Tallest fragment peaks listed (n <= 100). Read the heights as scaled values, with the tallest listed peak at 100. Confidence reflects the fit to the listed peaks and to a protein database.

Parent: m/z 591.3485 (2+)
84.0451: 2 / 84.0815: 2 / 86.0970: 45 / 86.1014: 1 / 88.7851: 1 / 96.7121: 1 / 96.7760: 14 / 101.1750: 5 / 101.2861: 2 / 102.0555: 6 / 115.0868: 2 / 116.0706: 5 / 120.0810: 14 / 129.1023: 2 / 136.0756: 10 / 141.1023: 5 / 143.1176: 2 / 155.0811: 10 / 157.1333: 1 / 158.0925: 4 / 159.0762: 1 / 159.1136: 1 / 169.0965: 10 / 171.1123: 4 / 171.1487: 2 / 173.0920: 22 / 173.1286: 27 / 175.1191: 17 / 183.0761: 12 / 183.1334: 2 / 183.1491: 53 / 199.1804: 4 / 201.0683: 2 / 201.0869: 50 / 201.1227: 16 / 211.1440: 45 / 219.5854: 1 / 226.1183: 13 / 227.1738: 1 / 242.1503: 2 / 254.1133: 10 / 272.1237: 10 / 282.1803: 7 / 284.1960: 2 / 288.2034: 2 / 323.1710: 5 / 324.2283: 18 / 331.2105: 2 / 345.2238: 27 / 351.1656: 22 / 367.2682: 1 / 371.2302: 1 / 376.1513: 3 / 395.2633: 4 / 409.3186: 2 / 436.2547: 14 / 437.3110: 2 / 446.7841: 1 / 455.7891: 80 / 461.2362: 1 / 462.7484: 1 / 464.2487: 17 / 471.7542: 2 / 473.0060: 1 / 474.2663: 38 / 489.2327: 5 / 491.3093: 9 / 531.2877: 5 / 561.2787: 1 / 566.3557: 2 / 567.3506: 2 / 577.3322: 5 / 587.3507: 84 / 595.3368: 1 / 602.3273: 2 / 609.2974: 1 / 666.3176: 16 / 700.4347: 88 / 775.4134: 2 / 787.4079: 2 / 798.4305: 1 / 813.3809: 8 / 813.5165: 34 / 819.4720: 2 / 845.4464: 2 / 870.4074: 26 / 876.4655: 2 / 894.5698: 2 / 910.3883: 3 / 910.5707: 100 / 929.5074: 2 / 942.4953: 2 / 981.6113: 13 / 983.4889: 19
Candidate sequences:
  EAAPLLLEGLR, 99%
Modifications: none
Theoretical neutral mass: 1180.6816 Da
Explained intensity: 75%
Ions assigned:
ion	m/z
y8	910.5707
y6	700.4347
y5	587.3507
y8(2+)	455.7891
PL-28 internal	183.1491
b2	201.0869
immonium L/I	86.0970
PL internal	211.1440
y4	474.2663
y7	813.5165
y3	345.2238
a2	173.0920
b4-18	351.1656
PLL internal	324.2283
b5-18	464.2487
y1	175.1191
y9	981.6113
b2-18	183.0761
b3	272.1237
AP internal	169.0965
b3-18	254.1133
y9(2+)	491.3093
APL internal	282.1803
a1	102.0555
b6-18	577.3322
AP-28 internal	141.1023
y1-17	158.0925
GL internal	171.1123
LL-28 internal	199.1804
APLL internal	395.2633
PLLLE internal	566.3557
PLLL internal	437.3110
PLLLE internal+i	567.3506
immonium E-18	84.0451
GL-28 internal	143.1176
y2	288.2034
LL internal	227.1738
y8-18(2+)	446.7841

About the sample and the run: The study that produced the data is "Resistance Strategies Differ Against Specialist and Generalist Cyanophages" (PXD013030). Proteins were digested with trypsin. Instrument: Q Exactive; fragmentation: HCD.